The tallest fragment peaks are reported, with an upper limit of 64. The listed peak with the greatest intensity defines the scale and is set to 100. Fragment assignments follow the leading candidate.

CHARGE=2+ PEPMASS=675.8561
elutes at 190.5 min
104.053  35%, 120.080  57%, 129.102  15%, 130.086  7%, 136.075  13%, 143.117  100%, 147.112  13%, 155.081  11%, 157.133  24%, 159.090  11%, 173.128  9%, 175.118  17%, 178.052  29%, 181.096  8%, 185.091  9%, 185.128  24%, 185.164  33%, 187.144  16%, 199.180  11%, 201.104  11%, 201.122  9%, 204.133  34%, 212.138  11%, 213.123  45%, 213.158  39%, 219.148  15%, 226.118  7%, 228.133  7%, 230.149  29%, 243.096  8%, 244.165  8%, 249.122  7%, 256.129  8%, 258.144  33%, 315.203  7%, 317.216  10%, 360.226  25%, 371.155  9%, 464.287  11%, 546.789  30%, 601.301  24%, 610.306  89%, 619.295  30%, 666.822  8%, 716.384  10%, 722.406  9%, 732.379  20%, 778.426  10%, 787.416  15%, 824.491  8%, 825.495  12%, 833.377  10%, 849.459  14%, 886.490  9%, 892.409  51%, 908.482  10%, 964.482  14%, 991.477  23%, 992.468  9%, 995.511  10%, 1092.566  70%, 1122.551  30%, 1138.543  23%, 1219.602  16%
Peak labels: 175.118: y1 +R, 619.295: y5, 732.379: y6 +L, 892.409: y7 +C(+57.02), 991.477: y8 +V, 1138.543: y9 +F, 213.158: b2 +VL, 360.226: b3 +F, 185.164: a2, 120.080: Imm-F
Rank 1: VLFVC(+57.02)LGNIC(+57.02)R
ID confidence: very high, 99%
Modifications: carbamidomethylation on C5 and carbamidomethylation on C10
Explained intensity: 24%
Bond coverage: 6 of 10
Observed mass: 1349.698 Da

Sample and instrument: Sample conditions: organism: Synechococcus; treatment: cyanophage infection. Proteins were cut into peptides with trypsin. Peptides were fragmented with HCD and the spectra were recorded on Q Exactive.